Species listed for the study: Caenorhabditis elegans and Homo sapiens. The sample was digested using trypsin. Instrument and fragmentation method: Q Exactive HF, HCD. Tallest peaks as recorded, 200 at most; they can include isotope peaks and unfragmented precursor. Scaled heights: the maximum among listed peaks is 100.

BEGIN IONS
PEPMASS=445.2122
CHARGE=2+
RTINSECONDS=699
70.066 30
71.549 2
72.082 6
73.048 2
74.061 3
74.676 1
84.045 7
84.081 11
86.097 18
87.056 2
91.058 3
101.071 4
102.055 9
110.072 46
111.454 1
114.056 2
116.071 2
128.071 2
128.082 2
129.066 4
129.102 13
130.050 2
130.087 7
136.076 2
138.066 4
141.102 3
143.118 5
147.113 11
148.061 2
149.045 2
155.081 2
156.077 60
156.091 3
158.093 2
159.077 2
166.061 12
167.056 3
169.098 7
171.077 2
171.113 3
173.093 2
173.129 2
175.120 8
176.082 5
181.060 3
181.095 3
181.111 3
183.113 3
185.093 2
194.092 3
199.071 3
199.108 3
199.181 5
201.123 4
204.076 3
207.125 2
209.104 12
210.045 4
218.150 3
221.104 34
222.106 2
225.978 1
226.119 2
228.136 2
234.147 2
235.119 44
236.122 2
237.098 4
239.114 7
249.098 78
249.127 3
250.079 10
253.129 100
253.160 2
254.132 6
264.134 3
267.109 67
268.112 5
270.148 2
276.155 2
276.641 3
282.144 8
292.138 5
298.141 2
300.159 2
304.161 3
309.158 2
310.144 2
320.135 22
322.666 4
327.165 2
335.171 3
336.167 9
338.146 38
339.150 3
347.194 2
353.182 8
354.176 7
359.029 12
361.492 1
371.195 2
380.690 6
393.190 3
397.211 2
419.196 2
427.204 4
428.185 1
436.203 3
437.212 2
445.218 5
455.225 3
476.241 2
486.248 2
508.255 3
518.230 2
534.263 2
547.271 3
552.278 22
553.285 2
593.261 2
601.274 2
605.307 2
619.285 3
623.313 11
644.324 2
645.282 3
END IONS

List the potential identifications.
EHAPTTPH
Conf.: firm

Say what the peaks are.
{"156.077": "y1", "253.129": "y2", "354.176": "y3", "455.225": "y4", "552.278": "y5", "276.641": "y5 2+", "623.313": "y6", "380.690": "y7 2+", "267.109": "b2", "338.146": "b3", "138.066": "y1-H2O", "235.119": "y2-H2O", "336.167": "y3-H2O", "437.212": "y4-H2O", "534.263": "y5-H2O", "605.307": "y6-H2O", "249.098": "b2-H2O", "320.135": "b3-H2O", "518.230": "b5-H2O", "619.285": "b6-H2O", "310.144": "b6-H2O 2+", "102.055": "a1", "239.114": "a2", "436.203": "prec-H2O 2+", "141.102": "AP-CO internal", "169.098": "AP internal", "171.113": "PT-CO internal", "199.108": "PT internal", "209.104": "HA internal", "371.195": "APTT internal", "397.211": "PTTP internal", "70.066": "immonium P", "74.061": "immonium T", "84.045": "immonium E-H2O", "110.072": "immonium H", "236.122": "y2-H2O isotope", "254.132": "y2 isotope", "268.112": "b2 isotope", "339.150": "b3 isotope", "553.285": "y5 isotope"}

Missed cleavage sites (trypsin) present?
No missed cleavages.

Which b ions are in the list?
b2 and b3.

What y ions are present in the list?
y1, y2, y3, y4, y5, y6 and y7.

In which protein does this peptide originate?
Large ribosomal subunit protein bL9m (mrpl-9, Q95X39, Caenorhabditis elegans), residues 269 to 276.